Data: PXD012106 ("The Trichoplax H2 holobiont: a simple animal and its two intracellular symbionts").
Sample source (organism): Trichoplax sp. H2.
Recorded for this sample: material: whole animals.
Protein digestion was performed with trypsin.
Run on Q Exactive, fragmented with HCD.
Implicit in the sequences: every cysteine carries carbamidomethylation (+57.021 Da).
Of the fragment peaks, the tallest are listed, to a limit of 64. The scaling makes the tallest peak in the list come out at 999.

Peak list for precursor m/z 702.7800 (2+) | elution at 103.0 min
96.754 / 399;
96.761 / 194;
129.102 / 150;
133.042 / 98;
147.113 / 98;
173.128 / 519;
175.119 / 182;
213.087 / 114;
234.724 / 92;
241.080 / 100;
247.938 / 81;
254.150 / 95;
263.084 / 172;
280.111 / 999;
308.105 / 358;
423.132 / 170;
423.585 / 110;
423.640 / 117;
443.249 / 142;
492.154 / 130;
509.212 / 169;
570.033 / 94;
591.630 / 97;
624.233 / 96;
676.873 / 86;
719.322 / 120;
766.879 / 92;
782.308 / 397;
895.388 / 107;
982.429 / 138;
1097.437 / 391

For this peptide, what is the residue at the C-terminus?
That is arginine (R).

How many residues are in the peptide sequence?
Peptide length = 12 residues.

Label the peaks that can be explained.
[(175.12, "y1"), (509.21, "y4"), (624.23, "y5"), (782.31, "y7"), (895.39, "y8"), (982.43, "y9"), (1097.44, "y10"), (308.11, "b2"), (423.13, "b3"), (492.15, "b4-H2O"), (133.04, "a1"), (280.11, "a2")]

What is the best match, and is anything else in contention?
1. CFDSLGTDSSCR (99%)

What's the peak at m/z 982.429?
m/z: 982.429 | Ion: y9 | Description: the last 9 residues (SLGTDSSCR), charge 1+

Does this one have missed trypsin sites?
No missed cleavages.

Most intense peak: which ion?
You are looking at a2 at m/z 280.111, which corresponds to the first 2 residues (CF), charge 1+, minus CO.

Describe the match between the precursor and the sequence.
The m/z calculates to 702.7796, so the error is +0.6 ppm.